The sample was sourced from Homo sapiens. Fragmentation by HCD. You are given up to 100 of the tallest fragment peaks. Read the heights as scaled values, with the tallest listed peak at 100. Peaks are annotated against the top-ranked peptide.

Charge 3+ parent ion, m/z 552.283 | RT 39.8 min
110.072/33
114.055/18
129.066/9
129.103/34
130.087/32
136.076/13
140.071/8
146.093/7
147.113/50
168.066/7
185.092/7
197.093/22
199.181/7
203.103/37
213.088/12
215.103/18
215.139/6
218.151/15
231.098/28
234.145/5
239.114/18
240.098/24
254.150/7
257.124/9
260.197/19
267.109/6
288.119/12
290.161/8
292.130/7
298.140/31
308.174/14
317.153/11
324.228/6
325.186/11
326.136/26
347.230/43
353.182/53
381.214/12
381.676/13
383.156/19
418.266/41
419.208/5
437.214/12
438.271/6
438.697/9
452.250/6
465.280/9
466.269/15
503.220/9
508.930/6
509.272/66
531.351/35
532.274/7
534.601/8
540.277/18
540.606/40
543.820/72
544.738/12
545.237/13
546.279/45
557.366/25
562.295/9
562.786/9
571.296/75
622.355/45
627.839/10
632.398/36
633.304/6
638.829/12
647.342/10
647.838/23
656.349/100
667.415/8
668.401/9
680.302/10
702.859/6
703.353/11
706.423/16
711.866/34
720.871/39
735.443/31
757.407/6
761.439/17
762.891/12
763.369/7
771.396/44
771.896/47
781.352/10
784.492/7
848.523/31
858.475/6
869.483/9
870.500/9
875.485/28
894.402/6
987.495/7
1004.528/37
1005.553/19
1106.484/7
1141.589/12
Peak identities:
mz,ion
147.11,y1
260.20,y2
347.23,y3
418.27,y4
531.35,y5
632.40,y6
761.44,y7
875.49,y8
1004.53,y9
1141.59,y10
571.30,y10(2+)
627.84,y11(2+)
656.35,y12(2+)
720.87,y13(2+)
771.40,y14(2+)
114.06,b1
215.10,b2
894.40,b8
129.10,y1-H2O
130.09,y1-NH3
987.50,y9-NH3
562.30,y10-H2O(2+)
562.79,y10-NH3(2+)
647.34,y12-H2O(2+)
647.84,y12-NH3(2+)
711.87,y13-H2O(2+)
197.09,b2-H2O
326.14,b3-H2O
383.16,b4-H2O
633.30,b6-H2O
317.15,b6-H2O(2+)
381.68,b7-H2O(2+)
438.70,b8-H2O(2+)
503.22,b9-H2O(2+)
1106.48,b10-H2O
546.28,p-H2O(3+)
203.10,int TE-CO
213.09,int TE-H2O
215.14,int TL
231.10,int TE
239.11,int HE-CO
267.11,int HE
288.12,int TEG
308.17,int GLH
437.21,int EGLH
110.07,immonium H
771.90,y14(2+) iso1
Candidates:
1) [Acetyl]-ATEGLHENETLASLK (confidence 99%)
Molecular formula: C70H115N19O27
Monoisotopic mass: 1653.8210 Da
Protein match: Guanine nucleotide-binding protein subunit beta-5 (GNB5, O14775)
Residues the ladder does not order: none